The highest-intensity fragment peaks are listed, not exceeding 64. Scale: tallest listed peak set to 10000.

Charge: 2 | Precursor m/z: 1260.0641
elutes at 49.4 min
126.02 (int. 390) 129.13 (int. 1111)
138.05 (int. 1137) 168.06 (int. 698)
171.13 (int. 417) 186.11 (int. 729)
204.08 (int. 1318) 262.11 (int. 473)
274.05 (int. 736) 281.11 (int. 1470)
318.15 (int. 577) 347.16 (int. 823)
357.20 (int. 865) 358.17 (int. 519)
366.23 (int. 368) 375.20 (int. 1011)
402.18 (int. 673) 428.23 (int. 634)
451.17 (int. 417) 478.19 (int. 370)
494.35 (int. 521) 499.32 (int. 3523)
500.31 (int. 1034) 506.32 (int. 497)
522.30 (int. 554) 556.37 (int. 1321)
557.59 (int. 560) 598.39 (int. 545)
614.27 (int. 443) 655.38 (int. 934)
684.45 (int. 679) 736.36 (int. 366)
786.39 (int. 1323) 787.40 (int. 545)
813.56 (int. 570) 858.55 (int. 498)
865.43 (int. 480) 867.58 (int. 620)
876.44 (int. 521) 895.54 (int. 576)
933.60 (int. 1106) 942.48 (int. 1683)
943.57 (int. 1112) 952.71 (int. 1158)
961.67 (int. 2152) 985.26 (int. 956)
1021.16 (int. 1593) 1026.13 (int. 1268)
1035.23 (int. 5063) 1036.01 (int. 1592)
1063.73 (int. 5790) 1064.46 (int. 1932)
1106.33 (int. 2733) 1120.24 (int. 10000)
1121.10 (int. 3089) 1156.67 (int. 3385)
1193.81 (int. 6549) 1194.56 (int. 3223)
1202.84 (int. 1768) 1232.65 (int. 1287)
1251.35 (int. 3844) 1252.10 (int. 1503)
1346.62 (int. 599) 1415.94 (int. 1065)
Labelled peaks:
281.11  y2 +FD
451.17  y4 +GL
598.39  y5 +F
655.38  y6 +G
786.39  y7 +M
1232.65  y11
357.20  b3 +KVE
428.23  b4 +A
556.37  b5 +K
684.45  b6 +K
813.56  b7 +E
942.48  b8 +E
867.58  b15++
961.67  b17++ +MG
1035.23  b18++ +F
1063.73  b19++ +G
1120.24  b20++ +L
1193.81  b21++ +F
1346.62  a12
1251.35  p-H2O++
787.40  y7 13C
943.57  b8 13C
Peptide: KVEAKKEESEESEDDMGFGLFD - firm, 99%
Molecular formula: C107H163N25O43S
Bonds covered: 14 of 21
Protein: Large ribosomal subunit protein P1 (Rplp1, P47955)
Residues: 93-114
Order taken from the database: K1-E3, S9-E11, S12-D15

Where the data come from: The sample under study is from Mus musculus. The sample: strain: TX1072 female embryonic stem cell line or derived clone; material: embryonic stem cell nuclear extract; extract: anti-FLAG immunoprecipitation, on-bead digest. Digestion protease: trypsin. Mass spectrometer: Orbitrap Fusion. Fragmentation method: HCD. Fragment tolerance: 0.5 m/z.